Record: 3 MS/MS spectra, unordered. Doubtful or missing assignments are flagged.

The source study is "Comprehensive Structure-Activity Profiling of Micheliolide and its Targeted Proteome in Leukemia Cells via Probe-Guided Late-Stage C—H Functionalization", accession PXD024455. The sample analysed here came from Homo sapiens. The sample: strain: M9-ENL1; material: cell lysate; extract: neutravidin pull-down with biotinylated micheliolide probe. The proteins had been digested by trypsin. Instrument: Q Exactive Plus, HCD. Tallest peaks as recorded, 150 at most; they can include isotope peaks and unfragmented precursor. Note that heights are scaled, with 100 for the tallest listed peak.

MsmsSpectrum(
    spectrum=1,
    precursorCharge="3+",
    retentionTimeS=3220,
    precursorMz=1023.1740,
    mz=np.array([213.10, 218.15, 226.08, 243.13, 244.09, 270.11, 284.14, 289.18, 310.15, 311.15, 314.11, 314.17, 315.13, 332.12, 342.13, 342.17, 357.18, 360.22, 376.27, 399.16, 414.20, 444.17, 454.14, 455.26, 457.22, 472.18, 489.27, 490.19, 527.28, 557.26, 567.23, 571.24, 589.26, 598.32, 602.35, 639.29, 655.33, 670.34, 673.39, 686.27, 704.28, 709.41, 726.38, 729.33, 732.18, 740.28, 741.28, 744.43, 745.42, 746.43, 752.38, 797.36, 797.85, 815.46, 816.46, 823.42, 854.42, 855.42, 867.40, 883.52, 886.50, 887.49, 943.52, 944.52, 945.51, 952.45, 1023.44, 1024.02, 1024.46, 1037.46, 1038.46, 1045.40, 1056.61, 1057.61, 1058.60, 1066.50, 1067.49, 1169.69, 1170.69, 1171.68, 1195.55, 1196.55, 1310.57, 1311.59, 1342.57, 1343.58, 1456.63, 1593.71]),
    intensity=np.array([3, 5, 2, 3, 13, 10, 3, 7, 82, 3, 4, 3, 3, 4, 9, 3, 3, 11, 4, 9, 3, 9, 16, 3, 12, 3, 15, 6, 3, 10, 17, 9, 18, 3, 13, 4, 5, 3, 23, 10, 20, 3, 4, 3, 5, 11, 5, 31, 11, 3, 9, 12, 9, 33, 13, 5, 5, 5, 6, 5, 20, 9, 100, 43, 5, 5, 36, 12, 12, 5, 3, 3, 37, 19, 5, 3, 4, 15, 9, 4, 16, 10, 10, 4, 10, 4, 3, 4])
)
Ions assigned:
mz,ion
218.15,y2 +AK
289.18,y3 +A
360.22,y4 +A
489.27,y5 +E
602.35,y6 +I
673.39,y7 +A
744.43,y8 +A
815.46,y9 +A
886.50,y10 +A
943.52,y11 +G
1056.61,y12 +L
1169.69,y13 +L
490.19,b4
589.26,b5 +V
704.28,b6 +D
1045.40,b9 +PED
1342.57,b12 +PTV
270.11,b3-H2O
472.18,b4-H2O
571.24,b5-H2O
686.27,b6-H2O
226.08,internal EN-H2O
243.13,internal EL
244.09,internal EN
314.11,internal EW[Oxidation]-H2O
314.17,internal IAE
315.13,internal AEN
332.12,internal EW[Oxidation]
342.13,internal DPE
357.18,internal NEL
444.17,internal AENE
639.29,internal PEDPTV
745.42,y8 M+1
746.43,y8 M+2
816.46,y9 M+1
887.49,y10 M+1
944.52,y11 M+1
1057.61,y12 M+1
1170.69,y13 M+1
1343.58,b12 M+1
Interpretation: GTEW[Oxidation]VDPEDPTVIAENELLGAAAAIEAAAK [leaning]

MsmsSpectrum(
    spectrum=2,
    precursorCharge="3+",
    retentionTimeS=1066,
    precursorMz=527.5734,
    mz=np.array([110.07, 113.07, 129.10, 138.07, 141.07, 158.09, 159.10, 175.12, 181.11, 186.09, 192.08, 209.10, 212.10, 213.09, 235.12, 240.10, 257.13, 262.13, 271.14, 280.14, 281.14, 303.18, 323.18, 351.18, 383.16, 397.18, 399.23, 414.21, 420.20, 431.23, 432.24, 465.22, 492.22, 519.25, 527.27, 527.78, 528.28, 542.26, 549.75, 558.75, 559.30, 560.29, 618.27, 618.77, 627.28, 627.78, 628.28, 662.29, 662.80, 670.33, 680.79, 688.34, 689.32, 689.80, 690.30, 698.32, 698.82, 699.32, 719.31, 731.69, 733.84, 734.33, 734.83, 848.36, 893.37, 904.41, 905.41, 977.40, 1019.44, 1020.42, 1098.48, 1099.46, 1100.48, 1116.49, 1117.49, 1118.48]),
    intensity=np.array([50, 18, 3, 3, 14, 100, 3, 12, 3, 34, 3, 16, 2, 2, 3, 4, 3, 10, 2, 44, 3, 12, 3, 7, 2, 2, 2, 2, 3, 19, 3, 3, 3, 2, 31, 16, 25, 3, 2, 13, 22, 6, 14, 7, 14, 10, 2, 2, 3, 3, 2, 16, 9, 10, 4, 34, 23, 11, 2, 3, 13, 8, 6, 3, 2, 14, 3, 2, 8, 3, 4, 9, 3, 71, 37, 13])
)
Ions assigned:
mz,ion
175.12,y1 +R
303.18,y2 +Q
431.23,y3 +Q
559.30,y4 +Q
688.34,y5 +E
904.41,y7 +SE
1019.44,y8 +D
1116.49,y9 +P
558.75,y9²⁺
627.28,y10²⁺ +H
662.80,y11²⁺ +A
698.32,y12²⁺ +A
733.84,y13²⁺ +A
186.09,b2 +[Carbamidomethyl]-GA
257.13,b3 +A
465.22,b5 +AH
893.37,b9
414.21,y3-NH3
542.26,y4-NH3
670.33,y5-H2O
1098.48,y9-H2O
1099.46,y9-NH3
549.75,y9-H2O²⁺
618.27,y10-H2O²⁺
689.32,y12-H2O²⁺
689.80,y12-NH3²⁺
158.09,a2
181.11,internal AH-CO
209.10,internal AH
213.09,internal PD
235.12,internal HP
280.14,internal AAH
351.18,internal AAAH
110.07,Imm-H
159.10,a2 M+1
281.14,internal AAH M+1
432.24,y3 M+1
618.77,y10-H2O²⁺ M+1
627.78,y10²⁺ M+1
690.30,y12-NH3²⁺ M+1
698.82,y12²⁺ M+1
699.32,y12²⁺ M+2
734.33,y13²⁺ M+1
734.83,y13²⁺ M+2
905.41,y7 M+1
1117.49,y9 M+1
Interpretation: [Carbamidomethyl]-GAAAHPDSEEQQQR [fairly confident]
Error: +0.5 ppm

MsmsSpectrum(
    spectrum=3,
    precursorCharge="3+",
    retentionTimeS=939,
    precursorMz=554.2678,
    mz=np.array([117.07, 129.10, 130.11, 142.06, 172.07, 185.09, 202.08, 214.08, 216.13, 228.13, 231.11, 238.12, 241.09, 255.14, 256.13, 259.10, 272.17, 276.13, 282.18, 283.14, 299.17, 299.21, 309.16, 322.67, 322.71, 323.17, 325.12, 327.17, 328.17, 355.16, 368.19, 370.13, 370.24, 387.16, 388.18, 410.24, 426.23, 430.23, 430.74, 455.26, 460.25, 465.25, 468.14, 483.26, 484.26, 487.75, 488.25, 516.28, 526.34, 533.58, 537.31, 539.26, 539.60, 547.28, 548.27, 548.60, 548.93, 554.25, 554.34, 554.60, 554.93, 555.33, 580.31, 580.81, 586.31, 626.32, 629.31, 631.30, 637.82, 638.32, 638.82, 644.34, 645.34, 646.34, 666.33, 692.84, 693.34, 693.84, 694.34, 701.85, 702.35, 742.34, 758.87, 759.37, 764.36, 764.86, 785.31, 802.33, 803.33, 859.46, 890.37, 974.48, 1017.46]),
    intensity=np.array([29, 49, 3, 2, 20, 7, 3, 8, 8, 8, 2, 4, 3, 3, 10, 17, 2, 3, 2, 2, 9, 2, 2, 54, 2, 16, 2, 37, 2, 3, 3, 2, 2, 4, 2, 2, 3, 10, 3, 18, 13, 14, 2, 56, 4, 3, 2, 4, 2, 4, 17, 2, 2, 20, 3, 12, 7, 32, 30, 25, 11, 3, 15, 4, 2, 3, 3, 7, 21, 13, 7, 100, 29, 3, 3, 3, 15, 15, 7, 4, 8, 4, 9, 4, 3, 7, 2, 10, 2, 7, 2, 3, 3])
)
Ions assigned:
mz,ion
272.17,y2 +PR
460.25,y4 +ST
547.28,y5 +S
644.34,y6 +P
322.67,y6²⁺
859.46,y8 +SK
430.23,y8²⁺
974.48,y9 +D
487.75,y9²⁺
666.33,y12²⁺ +NGK[Carboxymethyl]
202.08,b2 +SN
802.33,b7
1017.46,b9 +SK
255.14,y2-NH3
626.32,y6-H2O
785.31,b7-NH3
548.60,precursor-NH3³⁺
323.17,y6²⁺ M+1
430.74,y8²⁺ M+1
488.25,y9²⁺ M+1
645.34,y6 M+1
646.34,y6 M+2
803.33,b7 M+1
Interpretation: SNQNGK[Carboxymethyl]DSKPSSTPR [doubtful]